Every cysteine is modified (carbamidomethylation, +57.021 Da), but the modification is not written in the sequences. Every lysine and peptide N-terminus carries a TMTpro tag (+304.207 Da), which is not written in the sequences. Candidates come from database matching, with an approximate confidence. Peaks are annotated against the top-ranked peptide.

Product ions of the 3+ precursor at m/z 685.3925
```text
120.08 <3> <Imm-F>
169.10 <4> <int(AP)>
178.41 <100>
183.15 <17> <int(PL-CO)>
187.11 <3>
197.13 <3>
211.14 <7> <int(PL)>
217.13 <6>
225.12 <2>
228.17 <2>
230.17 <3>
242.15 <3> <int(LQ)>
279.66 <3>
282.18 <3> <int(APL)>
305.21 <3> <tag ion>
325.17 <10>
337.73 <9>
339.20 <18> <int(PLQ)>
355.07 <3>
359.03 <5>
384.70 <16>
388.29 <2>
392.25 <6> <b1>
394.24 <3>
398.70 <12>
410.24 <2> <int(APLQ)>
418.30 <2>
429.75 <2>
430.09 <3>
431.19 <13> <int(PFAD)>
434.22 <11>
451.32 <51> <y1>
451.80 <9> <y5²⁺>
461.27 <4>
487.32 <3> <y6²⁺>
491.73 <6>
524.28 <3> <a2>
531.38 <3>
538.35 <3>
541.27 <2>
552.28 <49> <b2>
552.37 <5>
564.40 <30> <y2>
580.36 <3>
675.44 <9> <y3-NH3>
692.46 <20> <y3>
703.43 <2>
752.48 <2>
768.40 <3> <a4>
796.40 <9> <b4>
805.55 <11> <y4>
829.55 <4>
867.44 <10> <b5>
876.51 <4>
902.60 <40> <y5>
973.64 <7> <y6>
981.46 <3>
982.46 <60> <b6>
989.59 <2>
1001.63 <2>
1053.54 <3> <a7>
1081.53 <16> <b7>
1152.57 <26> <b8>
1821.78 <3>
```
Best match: SCPFADVAPLQLK - confident
Modifications: only the fixed ones; Formula: C81[13C]14H154N18[15N]4O25S; Mass error: +1.4 ppm; Bonds covered: 11 of 12; Protein: Apoptosis regulatory protein Siva (SIVA1, O15304); Organism: Homo sapiens; Precursor neutral mass: 2053.156 Da; Residues the ladder does not order: P3-F4

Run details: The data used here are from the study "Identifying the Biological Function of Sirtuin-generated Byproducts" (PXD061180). Taxonomy: Homo sapiens. The peptides come from proteins digested with trypsin. Fragmentation: HCD; instrument: Orbitrap Fusion Lumos.